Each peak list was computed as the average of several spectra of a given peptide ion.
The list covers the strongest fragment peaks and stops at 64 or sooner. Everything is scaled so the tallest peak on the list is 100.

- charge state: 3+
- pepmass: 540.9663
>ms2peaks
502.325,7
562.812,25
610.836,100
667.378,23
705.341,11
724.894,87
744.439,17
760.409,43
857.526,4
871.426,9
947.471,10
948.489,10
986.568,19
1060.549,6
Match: TADLPHELIELLEK - 99%
Modifications: none | Molecular formula: C73H121N17O24 | Explained intensity: 81%
Interpreted peaks: 610.836 y10^2 | 724.894 y12^2 | 760.409 y13^2 | 667.378 y11^2 | 986.568 y8 | 744.439 y6 | 502.325 y4 | 857.526 y7

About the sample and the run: The sample originates from Zea mays. Fragmentation method: CID.